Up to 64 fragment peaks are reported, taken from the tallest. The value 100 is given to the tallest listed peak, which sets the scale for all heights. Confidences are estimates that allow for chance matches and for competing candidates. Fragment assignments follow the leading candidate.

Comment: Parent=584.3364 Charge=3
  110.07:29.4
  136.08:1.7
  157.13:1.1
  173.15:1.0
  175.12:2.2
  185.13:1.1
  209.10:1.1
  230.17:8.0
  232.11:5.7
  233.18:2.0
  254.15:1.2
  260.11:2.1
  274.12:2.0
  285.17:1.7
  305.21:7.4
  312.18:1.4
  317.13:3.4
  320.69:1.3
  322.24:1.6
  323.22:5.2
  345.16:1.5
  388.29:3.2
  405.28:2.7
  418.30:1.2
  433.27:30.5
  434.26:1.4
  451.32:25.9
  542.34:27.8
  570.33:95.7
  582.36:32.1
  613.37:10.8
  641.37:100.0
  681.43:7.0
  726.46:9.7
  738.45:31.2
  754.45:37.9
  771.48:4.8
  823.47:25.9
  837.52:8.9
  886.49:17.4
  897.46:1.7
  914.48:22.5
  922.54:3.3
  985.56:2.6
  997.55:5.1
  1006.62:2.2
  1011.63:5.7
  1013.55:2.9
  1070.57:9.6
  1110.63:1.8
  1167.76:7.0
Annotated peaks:
mz,ion
641.37,b3
570.33,b2
754.45,b4
582.36,y2
738.45,y4
433.27,b1
110.07,imm(H)
542.34,a2
451.32,y1
914.48,b5
886.49,a5
613.37,a3
726.46,a4
1070.57,b7
837.52,y5
305.21,whole tag
681.43,y3
232.11,internal C[+57.0215]V-28
997.55,y6
317.13,internal C[+57.0215]VG
1013.55,b6
405.28,a1
985.56,a6
260.11,internal C[+57.0215]V
274.12,internal LC[+57.0215]
1110.63,y7
897.46,b5-17
345.16,internal ALC[+57.0215]
312.18,b3-18^2+
209.10,internal HA
157.13,internal AL-28
185.13,internal AL
Top candidate: [+304.2071]-QHALC[+57.0215]VGVMK[+304.2071], 0.99
PTMs: a TMTpro tag on the N-terminus, carbamidomethylation on C5 and a TMTpro tag on K10; Elemental formula: C64[13C]14H133N17[15N]4O19S2; Calculated monoisotopic mass: 1749.9879 Da; Protein: Malignant T-cell-amplified sequence 1 (MCTS1, A0A9F2WDD4); Residues: 224-233; Taxon: Python bivittatus; Neutral mass: 1749.987 Da

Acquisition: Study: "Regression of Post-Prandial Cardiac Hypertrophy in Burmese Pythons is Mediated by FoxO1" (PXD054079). Sampled organism(s): Python bivittatus. Recorded for this sample: material: heart ventricle tissue; mixed: pooled feeding timepoints (TMT multiplex). The digesting enzyme was trypsin. The mass spectrometer was Q Exactive HF-X. Fragments with a clear isotope pattern were recalculated as singly charged ions.